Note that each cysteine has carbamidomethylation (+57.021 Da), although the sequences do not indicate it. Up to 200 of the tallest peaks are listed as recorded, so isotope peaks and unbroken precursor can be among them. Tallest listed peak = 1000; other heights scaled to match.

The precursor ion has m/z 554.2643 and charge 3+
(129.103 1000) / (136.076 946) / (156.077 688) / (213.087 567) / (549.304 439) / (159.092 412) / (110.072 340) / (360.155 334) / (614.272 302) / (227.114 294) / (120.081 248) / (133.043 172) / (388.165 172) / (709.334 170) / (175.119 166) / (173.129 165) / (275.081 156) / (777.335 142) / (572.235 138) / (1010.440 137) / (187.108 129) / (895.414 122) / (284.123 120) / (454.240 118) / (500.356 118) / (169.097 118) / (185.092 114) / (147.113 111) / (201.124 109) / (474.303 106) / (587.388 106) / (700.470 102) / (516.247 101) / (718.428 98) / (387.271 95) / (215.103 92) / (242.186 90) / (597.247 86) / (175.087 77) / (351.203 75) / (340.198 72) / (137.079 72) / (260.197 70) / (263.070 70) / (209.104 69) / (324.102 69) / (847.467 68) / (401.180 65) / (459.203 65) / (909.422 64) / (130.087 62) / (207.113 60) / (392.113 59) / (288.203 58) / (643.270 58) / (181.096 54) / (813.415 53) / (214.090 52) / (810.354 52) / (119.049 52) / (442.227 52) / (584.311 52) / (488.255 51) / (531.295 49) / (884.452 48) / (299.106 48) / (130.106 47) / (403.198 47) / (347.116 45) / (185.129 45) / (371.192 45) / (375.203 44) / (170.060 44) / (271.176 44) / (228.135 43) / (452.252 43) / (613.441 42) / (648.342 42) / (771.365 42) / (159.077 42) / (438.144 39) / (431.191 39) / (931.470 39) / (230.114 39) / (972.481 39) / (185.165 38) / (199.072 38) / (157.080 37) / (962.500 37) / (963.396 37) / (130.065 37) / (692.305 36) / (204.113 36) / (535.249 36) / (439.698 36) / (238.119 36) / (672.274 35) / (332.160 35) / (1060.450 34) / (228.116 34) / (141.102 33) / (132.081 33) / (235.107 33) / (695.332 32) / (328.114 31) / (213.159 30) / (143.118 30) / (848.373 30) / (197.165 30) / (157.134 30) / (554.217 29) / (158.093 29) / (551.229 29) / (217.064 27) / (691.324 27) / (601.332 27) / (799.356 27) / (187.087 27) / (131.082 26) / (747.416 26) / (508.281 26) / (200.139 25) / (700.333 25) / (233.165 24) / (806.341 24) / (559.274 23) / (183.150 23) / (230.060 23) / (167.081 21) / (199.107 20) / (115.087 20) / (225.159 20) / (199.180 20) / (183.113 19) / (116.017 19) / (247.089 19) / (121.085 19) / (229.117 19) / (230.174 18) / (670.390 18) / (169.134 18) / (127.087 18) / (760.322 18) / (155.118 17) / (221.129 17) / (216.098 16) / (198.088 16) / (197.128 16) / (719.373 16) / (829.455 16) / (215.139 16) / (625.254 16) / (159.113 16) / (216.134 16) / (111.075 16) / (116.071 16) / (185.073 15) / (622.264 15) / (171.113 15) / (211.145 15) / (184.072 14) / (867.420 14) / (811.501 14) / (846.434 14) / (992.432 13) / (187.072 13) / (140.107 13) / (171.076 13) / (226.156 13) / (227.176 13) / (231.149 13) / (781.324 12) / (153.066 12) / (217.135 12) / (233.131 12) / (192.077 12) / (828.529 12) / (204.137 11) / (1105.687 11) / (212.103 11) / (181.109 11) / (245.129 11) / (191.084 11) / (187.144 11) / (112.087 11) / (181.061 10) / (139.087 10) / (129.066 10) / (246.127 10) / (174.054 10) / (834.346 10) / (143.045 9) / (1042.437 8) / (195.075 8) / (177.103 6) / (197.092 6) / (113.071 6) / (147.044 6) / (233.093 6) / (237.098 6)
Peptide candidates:
#1 LKPDFPDAYCNLAH	99%
Modified residues: only the fixed ones
Formula: C75H109N19O22S
Error: -0.3 ppm
Specificity: one end was not made by the enzyme
Explained peaks: 110.072 [immonium H]; 111.075 [immonium H M+1]; 120.081 [immonium F]; 121.085 [immonium F M+1]; 133.043 [immonium C(cam)]; 136.076 [immonium Y]; 137.079 [immonium Y M+1]; 156.077 [y1]; 157.080 [y1 M+1]; 209.104 [y2-H2O]; 225.159 [b2-NH3]; 227.114 [y2]; 228.116 [y2 M+1]; 242.186 [b2]; 284.123 [int. PDA]; 340.198 [y3]; 360.155 [int. PDF]; 388.165 [int. CNL]; 431.191 [int. FPDA]; 438.144 [int. YCN]; 454.240 [y4]; 459.203 [int. CNLA]; 551.229 [int. YCNL]; 572.235 [int. PDFPD]; 584.311 [b5-NH3]; 597.247 [y5-NH3]; 601.332 [b5]; 614.272 [y5]; 643.270 [int. PDFPDA]; 777.335 [y6]; 813.415 [b7]; 848.373 [y7]; 867.420 [b8-NH3]; 884.452 [b8]; 963.396 [y8]; 1042.437 [y9-H2O]; 1060.450 [y9]

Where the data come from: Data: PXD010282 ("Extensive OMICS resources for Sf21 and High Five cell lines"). Species listed for the study: Spodoptera frugiperda and Trichoplusia ni. Experimental condition: strain: Sf21; material: cells; extract: tryptic peptides, high pH reversed-phase prefractionated; method: MaxQuant Andromeda peak list, HCD FTMS. The sample was digested using trypsin. Fragments with a clear isotope pattern were recalculated as singly charged ions.